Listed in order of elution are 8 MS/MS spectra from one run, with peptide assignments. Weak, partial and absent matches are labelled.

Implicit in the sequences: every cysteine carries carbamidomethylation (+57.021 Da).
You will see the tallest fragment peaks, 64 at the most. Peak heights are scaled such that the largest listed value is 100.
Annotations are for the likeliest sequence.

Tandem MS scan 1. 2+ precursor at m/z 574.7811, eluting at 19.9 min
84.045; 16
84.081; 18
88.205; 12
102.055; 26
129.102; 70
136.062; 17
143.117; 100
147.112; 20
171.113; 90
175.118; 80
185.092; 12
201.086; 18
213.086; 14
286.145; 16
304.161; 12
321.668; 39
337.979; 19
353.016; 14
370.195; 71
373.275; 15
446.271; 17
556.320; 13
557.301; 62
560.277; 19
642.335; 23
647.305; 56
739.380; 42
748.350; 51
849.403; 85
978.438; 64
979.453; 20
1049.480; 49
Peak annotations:
mz,ion
175.118,y1 +R
304.161,y2 +E
560.277,y4 +QQ
647.305,y5 +S
748.350,y6 +T
849.403,y7 +T
978.438,y8 +E
1049.480,y9 +A
171.113,b2 +VA
286.145,y2-H2O
143.117,a2
201.086,internal-AE
84.045,imm(E-H2O)
102.055,imm(E)
Possible sequences:
1. VAETTSQQER (99%)
Modifications: none; Calculated monoisotopic mass: 1147.5469 Da; Mass error: +0.6 ppm

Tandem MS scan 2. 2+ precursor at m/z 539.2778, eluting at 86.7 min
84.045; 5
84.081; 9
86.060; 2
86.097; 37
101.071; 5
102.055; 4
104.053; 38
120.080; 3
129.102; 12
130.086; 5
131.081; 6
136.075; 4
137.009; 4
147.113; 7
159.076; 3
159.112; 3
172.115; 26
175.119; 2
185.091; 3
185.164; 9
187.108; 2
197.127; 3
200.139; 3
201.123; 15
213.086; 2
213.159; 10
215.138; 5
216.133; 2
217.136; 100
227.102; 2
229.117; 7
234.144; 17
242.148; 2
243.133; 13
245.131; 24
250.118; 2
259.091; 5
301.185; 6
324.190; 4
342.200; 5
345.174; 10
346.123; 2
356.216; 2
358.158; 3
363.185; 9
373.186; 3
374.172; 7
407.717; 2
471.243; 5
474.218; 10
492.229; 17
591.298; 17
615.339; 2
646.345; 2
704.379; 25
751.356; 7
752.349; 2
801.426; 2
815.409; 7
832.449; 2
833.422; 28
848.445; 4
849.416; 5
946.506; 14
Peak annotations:
mz,ion
147.113,y1 +K
234.144,y2 +S
363.185,y3 +E
492.229,y4 +E
591.298,y5 +V
704.379,y6 +L
833.422,y7 +Q[+0.9840]
946.506,y8 +L
245.131,b2 +ML
374.172,b3 +Q[+0.9840]
129.102,y1-H2O
130.086,y1-NH3
216.133,y2-H2O
345.174,y3-H2O
474.218,y4-H2O
815.409,y7-H2O
217.136,a2
185.164,internal-LV-CO
201.123,internal-VE-CO
213.159,internal-LV
215.138,internal-LQ[+0.9840]-CO
229.117,internal-VE
243.133,internal-LQ[+0.9840]
259.091,internal-EE
342.200,internal-Q[+0.9840]LV
346.123,internal-EES
356.216,internal-LQ[+0.9840]L
358.158,internal-VEE
471.243,internal-Q[+0.9840]LVE
84.045,imm(E-H2O)
84.081,imm(K-NH3)
86.097,imm(L/I)
102.055,imm(E)
104.053,imm(M)
Possible sequences:
1. MLQ[+0.9840]LVEESK (99%)
Modifications: deamidation on Q3; Calculated monoisotopic mass: 1076.5424 Da; Mass error: -1.2 ppm

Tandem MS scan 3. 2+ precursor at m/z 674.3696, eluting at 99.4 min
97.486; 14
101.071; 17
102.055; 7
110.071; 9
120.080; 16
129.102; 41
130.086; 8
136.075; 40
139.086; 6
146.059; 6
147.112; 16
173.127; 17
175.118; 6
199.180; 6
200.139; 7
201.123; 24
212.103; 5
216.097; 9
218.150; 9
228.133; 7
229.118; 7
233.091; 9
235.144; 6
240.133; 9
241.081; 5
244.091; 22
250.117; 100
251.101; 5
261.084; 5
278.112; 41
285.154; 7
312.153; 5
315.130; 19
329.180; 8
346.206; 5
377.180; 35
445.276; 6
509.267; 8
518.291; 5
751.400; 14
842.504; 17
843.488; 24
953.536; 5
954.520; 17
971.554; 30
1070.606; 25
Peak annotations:
mz,ion
147.112,y1 +K
218.150,y2 +A
346.206,y3 +Q
445.276,y4 +V
843.488,y8
971.554,y9 +Q
1070.606,y10 +V
278.112,b2 +NY
377.180,b3 +V
129.102,y1-H2O
130.086,y1-NH3
200.139,y2-H2O
201.123,y2-NH3
329.180,y3-NH3
954.520,y9-NH3
261.084,b2-NH3
250.117,a2
228.133,internal-VQ
229.118,internal-IN[+0.9840]
285.154,internal-VQG
101.071,imm(Q)
136.075,imm(Y)
Possible sequences:
1. NYVQGIN[+0.9840]LVQAK (85%)
2. NYVQ[+0.9840]GINLVQAK (10%)
Modifications: deamidation on N7; Calculated monoisotopic mass: 1346.7194 Da; Mass error: +3.9 ppm

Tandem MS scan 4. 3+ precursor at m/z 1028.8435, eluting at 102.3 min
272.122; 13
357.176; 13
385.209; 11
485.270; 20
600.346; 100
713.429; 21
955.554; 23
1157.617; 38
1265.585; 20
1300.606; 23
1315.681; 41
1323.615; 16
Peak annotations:
mz,ion
600.346,y5
713.429,y6 +L
955.554,y8 +LE
1157.617,y10 +SD
1315.681,y12 +GT
272.122,b3 +SPS
385.209,b4 +L
Possible sequences:
1. SPSLSGASAKPAPQSSEN[+0.9840]AGTSDLELPISQR picked at isotope +1 (30%)
2. SPSLSGASAKPAPQ[+0.9840]SSENAGTSDLELPISQR picked at isotope +1 (20%)
3. SPSLSGASAKPAPQSSENAGTSDLELPISQR picked at isotope +2 (10%)

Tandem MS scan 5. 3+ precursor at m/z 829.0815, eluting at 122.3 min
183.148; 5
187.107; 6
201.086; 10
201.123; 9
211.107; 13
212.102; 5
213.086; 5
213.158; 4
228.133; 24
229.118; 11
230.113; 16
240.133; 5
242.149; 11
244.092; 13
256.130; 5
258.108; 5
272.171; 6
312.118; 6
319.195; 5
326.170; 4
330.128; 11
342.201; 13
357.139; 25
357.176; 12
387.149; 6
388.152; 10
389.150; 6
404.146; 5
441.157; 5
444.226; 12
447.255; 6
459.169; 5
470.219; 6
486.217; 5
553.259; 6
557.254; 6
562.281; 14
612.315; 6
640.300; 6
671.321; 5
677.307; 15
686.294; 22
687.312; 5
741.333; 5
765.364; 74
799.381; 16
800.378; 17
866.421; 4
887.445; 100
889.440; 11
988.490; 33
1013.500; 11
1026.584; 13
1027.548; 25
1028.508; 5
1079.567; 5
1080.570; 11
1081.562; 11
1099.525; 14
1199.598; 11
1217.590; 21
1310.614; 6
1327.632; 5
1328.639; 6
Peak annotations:
mz,ion
319.195,y3 +ATK
447.255,y4 +Q
562.281,y5 +D
677.307,y6 +N[+0.9840]
887.445,y8 +PL
444.226,y8++
988.490,y9 +T
1217.590,y11 +TQ
228.133,b2 +VQ
357.176,b3 +E
486.217,b4 +E
557.254,b5 +A
686.294,b6 +E
799.381,b7 +I
1099.525,y10-NH3
1327.632,y12-H2O
1328.639,y12-NH3
211.107,b2-NH3
201.086,internal-EA
201.123,internal-LD-CO
212.102,internal-QT-H2O
229.118,internal-LD
230.113,internal-QT
242.149,internal-IQ
244.092,internal-DQ
258.108,internal-QE
312.118,internal-EEA-H2O
326.170,internal-PLN[+0.9840]
330.128,internal-EEA
342.201,internal-ILD
387.149,internal-QEE
459.169,internal-EEAE
Possible sequences:
1. VQEEAEILDIQTQTPLN[+0.9840]DQATK (99%)
Modifications: deamidation on N17; Calculated monoisotopic mass: 2484.2231 Da; Mass error: -0.2 ppm

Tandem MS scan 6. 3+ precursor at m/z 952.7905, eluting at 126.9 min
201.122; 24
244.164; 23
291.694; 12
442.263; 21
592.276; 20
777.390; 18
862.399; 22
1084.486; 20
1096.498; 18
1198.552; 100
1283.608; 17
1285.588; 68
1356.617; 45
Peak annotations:
mz,ion
244.164,y2 +PK
442.263,y4 +PT
1198.552,y11
1285.588,y12 +S
1356.617,y13 +A
201.122,b2 +SL
Possible sequences:
1. SLSPDDAESLSVLSVASPDTAN[+0.9840]QEPTPK (35%)
2. SLSPDDAESLSVLSVASPDTANQ[+0.9840]EPTPK (20%)

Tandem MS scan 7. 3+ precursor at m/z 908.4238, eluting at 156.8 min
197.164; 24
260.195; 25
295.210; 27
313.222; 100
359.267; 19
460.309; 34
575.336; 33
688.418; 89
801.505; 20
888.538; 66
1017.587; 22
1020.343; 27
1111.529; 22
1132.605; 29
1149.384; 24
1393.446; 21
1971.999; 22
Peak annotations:
mz,ion
260.195,y2 +IK
359.267,y3 +V
460.309,y4 +T
575.336,y5 +D
688.418,y6 +L
801.505,y7 +I
313.222,b3 +KAI
295.210,b3-H2O
Possible sequences:
1. KAIPPGCGDEVEEEDES[+79.9663]ILDTVIK (90%)
Modifications: phosphorylation on S17; Calculated monoisotopic mass: 2722.2296 Da; Mass error: +7.3 ppm

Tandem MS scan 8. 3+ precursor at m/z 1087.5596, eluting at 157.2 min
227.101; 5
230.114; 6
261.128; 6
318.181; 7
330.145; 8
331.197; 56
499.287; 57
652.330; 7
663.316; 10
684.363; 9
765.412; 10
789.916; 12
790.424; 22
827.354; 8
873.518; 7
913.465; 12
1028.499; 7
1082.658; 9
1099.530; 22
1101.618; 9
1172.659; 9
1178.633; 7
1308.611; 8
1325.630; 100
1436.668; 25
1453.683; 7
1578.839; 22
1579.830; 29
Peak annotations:
mz,ion
331.197,y3 +PSK
499.287,y5 +PA
684.363,y7 +GQ
913.465,y9 +TQ
1028.499,y10 +D
1099.530,y11 +A
1325.630,y13 +PE
663.316,y13++
1453.683,y14 +Q
318.181,b3 +LFG
1101.618,b11
1172.659,b12 +A
1308.611,y13-NH3
1436.668,y14-NH3
227.101,internal-PE
230.114,internal-TQ
Possible sequences:
1. LFGLGASLLTQASTLM[+15.9949]SVQPEADTQGQPAPSK picked at isotope +1 (90%)
Modifications: oxidation on M16; Calculated monoisotopic mass: 3258.6442 Da

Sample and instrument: Species listed for the study: Macaca mulatta and Rattus norvegicus. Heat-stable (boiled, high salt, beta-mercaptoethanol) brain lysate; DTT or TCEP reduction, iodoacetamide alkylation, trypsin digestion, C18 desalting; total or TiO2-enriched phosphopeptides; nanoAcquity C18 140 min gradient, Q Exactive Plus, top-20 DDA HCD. Experimental condition: material: dorsolateral prefrontal cortex; time: 19.5 years of age; age group: aged, low tau phosphorylation; extract: heat-stable fraction, total lysate (unenriched). Peptides were produced with trypsin as the protease.